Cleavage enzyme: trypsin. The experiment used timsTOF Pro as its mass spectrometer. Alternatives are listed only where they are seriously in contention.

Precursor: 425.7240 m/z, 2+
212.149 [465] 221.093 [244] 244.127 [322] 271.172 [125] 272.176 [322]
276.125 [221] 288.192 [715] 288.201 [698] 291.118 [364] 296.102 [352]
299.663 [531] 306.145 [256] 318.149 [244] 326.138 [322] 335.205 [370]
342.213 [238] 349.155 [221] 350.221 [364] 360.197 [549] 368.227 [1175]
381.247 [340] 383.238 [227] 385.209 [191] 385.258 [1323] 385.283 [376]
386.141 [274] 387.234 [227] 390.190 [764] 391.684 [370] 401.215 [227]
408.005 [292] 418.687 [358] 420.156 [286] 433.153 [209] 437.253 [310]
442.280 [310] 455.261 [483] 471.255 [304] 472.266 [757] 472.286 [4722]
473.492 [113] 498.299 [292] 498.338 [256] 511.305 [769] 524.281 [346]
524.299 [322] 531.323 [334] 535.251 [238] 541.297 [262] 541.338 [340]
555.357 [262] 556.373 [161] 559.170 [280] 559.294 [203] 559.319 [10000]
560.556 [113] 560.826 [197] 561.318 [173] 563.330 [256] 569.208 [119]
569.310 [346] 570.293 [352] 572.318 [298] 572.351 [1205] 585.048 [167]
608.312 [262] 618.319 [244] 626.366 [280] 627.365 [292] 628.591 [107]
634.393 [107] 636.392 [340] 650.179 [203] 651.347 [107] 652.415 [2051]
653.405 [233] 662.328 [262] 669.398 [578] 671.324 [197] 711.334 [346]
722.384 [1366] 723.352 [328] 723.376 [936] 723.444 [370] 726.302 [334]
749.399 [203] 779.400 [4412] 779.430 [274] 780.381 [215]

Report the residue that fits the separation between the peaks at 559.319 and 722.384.
A residue mass of 163.063, that of tyrosine (Y), matches the observed gap of 163.065.

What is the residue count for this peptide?
It has 8 residues.

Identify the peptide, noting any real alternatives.
AGYSSPIR
Match confidence: 0.99

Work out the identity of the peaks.
GY internal = 221.093, y2-NH3+ = 271.172, y2+ = 288.201, y3-NH3+ = 368.227, SSPI internal = 385.209, y3+ = 385.258, y4-NH3+ = 455.261, y4+ = 472.286, y5+ = 559.319, y6+ = 722.384, y7+ = 779.400